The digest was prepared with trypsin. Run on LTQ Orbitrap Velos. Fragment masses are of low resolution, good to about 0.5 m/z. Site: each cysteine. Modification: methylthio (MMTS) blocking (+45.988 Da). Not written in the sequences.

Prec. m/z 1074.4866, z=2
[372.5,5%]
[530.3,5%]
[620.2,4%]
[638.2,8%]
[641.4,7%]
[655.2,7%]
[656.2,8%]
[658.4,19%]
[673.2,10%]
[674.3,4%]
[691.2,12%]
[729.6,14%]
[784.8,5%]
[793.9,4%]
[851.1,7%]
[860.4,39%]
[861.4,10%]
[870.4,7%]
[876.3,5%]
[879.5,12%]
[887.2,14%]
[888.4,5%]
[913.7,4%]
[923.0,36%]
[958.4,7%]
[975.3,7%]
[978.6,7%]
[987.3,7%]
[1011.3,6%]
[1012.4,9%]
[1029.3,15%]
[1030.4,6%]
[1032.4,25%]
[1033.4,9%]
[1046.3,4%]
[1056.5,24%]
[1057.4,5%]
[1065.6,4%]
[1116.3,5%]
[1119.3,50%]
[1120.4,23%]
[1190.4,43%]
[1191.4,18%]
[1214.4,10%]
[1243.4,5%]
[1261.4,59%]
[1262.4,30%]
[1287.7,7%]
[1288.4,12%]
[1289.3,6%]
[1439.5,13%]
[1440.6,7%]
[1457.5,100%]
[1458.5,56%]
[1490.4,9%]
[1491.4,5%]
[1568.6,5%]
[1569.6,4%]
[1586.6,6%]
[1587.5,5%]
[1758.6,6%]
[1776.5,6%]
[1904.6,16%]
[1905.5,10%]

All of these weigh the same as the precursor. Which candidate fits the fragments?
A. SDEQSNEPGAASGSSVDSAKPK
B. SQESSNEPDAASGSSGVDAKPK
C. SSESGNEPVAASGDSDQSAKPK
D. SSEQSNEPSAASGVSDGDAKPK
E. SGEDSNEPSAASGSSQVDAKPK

Answer C: SSESGNEPVAASGDSDQSAKPK. Matched fragment ions of the b and y series: 7 for A, 8 for B, 26 for C, 7 for D and 4 for E.

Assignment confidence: very high, 99%
Ion assignments: 530.3 y5; 658.4 y6; 673.2 b7-H2O; 691.2 b7; 729.6 y15 2+; 784.8 y16-H2O 2+; 793.9 y16 2+; 851.1 y17 2+; 860.4 y8; 861.4 y8 isotope; 879.5 y18 2+; 887.2 b9; 888.4 b9 isotope; 923.0 y19 2+; 975.3 y9; 987.3 y20 2+; 1011.3 b11-H2O; 1012.4 b11-NH3; 1029.3 b11; 1030.4 b11 isotope; 1032.4 y10; 1033.4 y10 isotope; 1065.6 precursor-H2O 2+; 1116.3 b12; 1119.3 y11; 1120.4 y11 isotope; 1190.4 y12; 1191.4 y12 isotope; 1243.4 y13-H2O; 1261.4 y13; 1262.4 y13 isotope; 1288.4 b14; 1289.3 b14 isotope; 1439.5 y15-H2O; 1457.5 y15; 1458.5 y15 isotope; 1490.4 b16; 1491.4 b16 isotope; 1568.6 y16-H2O; 1586.6 y16; 1587.5 y16 isotope; 1758.6 b19-H2O; 1776.5 b19; 1904.6 b20; 1905.5 b20 isotope